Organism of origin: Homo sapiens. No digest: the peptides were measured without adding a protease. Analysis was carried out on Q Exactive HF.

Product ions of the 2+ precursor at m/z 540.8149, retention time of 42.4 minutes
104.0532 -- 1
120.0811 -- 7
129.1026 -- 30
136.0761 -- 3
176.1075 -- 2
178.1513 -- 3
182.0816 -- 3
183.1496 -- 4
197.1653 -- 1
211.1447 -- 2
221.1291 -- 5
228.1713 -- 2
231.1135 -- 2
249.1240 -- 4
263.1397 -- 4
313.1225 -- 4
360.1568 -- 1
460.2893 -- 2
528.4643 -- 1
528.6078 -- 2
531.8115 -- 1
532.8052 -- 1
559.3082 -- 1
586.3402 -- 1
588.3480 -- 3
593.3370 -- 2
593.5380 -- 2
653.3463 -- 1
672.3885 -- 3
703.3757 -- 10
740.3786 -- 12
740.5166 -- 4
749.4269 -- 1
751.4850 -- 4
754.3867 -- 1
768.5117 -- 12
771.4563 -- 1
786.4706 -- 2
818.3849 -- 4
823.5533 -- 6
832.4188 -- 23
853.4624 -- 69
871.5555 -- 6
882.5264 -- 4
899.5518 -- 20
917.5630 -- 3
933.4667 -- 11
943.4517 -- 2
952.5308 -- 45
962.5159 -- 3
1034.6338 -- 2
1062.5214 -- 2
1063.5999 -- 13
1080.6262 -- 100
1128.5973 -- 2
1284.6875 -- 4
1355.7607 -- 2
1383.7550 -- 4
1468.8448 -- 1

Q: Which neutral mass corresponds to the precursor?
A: 1079.615 Da = 2 × (m/z − 1.00728).

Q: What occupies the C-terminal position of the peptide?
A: Tyrosine, i.e. Y.

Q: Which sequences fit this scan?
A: KVLSRALMY (99%)

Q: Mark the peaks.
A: 182.0816 is y1 | 313.1225 is y2 | 653.3463 is y5 | 740.3786 is y6 | 853.4624 is y7 | 952.5308 is y8 | 228.1713 is b2 | 768.5117 is b7 | 899.5518 is b8 | 211.1447 is b2-NH3 | 751.4850 is b7-NH3 | 882.5264 is b8-NH3 | 740.5166 is a7 | 871.5555 is a8 | 531.8115 is precursor-H2O^2+ | 1080.6262 is precursor | 104.0532 is M immonium | 136.0761 is Y immonium

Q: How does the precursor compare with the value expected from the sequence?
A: The deviation from the calculated m/z of 540.8153 is -0.8 ppm.

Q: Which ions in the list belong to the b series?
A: b2, b7 and b8.

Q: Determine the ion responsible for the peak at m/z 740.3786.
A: The identity of the m/z 740.3786 peak is y6: the last 6 residues (SRALMY), charge 1+.

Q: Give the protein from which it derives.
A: Probable E3 ubiquitin-protein ligase HECTD4 (HECTD4, Q9Y4D8), residues 1690 to 1698.